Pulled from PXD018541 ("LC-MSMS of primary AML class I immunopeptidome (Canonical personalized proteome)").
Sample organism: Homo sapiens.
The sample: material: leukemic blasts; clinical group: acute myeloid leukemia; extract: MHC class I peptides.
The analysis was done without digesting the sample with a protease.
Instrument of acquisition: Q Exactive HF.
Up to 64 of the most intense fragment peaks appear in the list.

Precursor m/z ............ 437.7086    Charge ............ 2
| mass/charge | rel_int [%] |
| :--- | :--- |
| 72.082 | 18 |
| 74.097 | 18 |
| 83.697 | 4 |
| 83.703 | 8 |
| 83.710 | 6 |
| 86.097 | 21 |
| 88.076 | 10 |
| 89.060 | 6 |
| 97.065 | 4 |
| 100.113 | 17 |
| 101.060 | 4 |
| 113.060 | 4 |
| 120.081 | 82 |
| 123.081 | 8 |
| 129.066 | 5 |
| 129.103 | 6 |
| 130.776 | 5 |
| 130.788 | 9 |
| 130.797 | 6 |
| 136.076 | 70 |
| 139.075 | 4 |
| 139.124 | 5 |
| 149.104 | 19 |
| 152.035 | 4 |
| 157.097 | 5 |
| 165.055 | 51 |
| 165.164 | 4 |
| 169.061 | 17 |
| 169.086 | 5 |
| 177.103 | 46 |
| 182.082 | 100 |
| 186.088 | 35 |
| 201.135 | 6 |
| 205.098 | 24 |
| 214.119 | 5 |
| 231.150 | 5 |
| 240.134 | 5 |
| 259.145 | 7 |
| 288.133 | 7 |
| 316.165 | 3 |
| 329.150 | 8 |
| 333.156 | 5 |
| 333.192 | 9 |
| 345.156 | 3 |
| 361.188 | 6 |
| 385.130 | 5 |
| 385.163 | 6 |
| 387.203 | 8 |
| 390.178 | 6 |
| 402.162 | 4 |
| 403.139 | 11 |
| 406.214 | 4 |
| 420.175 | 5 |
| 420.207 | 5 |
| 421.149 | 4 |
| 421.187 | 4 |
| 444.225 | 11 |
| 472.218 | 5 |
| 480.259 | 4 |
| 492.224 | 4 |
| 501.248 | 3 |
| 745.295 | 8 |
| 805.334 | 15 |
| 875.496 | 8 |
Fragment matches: 72.082 -> V immonium | 120.081 -> F immonium | 129.103 -> GV-CO internal | 136.076 -> Y immonium | 157.097 -> GV internal | 169.061 -> b_2-NH3 | 177.103 -> FG-CO internal | 182.082 -> y_1 | 186.088 -> b_2 | 205.098 -> FG internal | 214.119 -> GVG internal | 329.150 -> y_2 | 333.156 -> b_3 | 361.188 -> FGVG internal | 390.178 -> b_4 | 472.218 -> b_5-NH3
Call: GQFGVGFY - 0.98
Modifications: none; Formula: C43H55N9O11; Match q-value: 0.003; Order taken from the database: G1-Q2, V5-G6